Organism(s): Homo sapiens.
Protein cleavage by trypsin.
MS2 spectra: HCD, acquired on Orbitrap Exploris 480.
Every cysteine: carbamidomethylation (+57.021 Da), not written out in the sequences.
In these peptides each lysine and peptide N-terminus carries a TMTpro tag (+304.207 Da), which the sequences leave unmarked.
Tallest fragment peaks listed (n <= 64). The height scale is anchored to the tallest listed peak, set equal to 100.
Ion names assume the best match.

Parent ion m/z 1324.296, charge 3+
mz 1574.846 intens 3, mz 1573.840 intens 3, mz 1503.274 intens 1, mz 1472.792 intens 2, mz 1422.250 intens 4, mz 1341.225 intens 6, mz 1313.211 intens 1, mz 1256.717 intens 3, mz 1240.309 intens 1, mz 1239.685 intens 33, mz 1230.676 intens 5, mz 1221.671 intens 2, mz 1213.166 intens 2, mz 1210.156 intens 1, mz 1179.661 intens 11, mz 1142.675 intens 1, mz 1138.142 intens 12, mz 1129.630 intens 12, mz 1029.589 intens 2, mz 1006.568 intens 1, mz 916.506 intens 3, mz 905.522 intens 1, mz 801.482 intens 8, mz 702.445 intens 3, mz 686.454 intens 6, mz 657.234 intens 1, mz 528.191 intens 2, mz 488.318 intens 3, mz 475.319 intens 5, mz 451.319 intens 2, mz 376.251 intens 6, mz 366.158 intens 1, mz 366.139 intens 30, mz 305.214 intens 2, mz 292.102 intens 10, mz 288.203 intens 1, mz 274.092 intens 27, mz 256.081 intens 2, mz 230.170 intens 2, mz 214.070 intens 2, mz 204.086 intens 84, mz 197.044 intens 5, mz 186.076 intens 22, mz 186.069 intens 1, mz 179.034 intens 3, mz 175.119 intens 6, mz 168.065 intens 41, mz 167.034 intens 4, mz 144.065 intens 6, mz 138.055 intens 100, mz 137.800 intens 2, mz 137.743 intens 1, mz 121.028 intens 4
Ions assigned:
* 138.055 = HexNAc fragment
* 144.065 = HexNAc fragment
* 168.065 = HexNAc-2H2O
* 175.119 = y1
* 186.076 = HexNAc-H2O
* 204.086 = HexNAc
* 288.203 = y2
* 305.214 = intact tag
* 366.139 = HexHexNAc
* 376.251 = b1
* 475.319 = b2
* 488.318 = y4
* 528.191 = Hex2HexNAc
* 686.454 = y6
* 702.445 = b4
* 801.482 = y7
* 916.506 = y8
* 1029.589 = y9
* 1138.142 = Y0++
* 1142.675 = y10
* 1239.685 = y11-NH3
* 1256.717 = y11
* 1341.225 = Y2++
* 1422.250 = Y3++
* 1472.792 = y13
* 1503.274 = Y4++
* 1573.840 = y14
* 1574.846 = y14 isotope
ID: AVNITSENLIDDVVSLIR, glycosylated (about 1696 Da of glycan, composition uncertain)
ID confidence: 0.90
Observed mass: 3969.866 Da